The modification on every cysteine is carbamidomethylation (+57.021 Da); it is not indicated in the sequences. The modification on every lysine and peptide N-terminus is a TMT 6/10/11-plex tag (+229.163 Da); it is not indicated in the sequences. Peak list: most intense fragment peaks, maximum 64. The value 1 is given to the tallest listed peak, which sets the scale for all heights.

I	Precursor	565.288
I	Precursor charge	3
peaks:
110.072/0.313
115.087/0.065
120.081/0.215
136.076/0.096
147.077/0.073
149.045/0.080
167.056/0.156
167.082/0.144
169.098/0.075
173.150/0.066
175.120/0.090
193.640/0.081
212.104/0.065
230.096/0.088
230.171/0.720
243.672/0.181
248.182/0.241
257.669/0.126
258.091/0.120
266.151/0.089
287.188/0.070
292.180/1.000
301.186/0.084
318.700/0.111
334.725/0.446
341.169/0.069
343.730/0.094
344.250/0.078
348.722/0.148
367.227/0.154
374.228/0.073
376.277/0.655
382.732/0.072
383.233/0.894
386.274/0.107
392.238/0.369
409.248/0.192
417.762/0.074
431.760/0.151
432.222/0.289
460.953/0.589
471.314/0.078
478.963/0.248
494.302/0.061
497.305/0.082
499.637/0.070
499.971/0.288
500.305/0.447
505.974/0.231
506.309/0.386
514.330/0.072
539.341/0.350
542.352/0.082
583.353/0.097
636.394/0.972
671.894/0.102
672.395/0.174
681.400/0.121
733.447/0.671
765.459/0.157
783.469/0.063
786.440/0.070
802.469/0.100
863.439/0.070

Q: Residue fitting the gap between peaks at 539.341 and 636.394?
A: The interval measures 97.053 and matches proline (P), residue mass 97.053.

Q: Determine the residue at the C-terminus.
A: That is lysine (K).

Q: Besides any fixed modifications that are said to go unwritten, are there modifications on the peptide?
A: Yes, the peptide bears phosphorylation on S3 and phosphorylation on S5.

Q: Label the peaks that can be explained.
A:
y1	376.277
y2	539.341
y3	636.394
y3 2+	318.700
y4	733.447
y4 2+	367.227
b1	386.274
b1 2+	193.640
b2	514.330
b2 2+	257.669
b3 2+	341.169
y5-H3PO4	802.469
b2-NH3	497.305
b3-H3PO4	583.353
b3-H3PO4 2+	292.180
b4-H3PO4 2+	348.722
b5-H3PO4	863.439
b5-H3PO4 2+	432.222
Imm-Y	136.076
whole tag	230.171

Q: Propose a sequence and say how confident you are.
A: RQS(ph)IS(ph)PPYK (confidence 0.99)

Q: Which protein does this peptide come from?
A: Cyclin-dependent kinase 12 (Cdk12, Q14AX6), residues 271 to 279.

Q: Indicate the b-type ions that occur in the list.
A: b1, b2 and b3.

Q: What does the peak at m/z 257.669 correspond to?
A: The annotation at m/z 257.669 is b2 2+, which stands for the first 2 residues (RQ), charge 2+.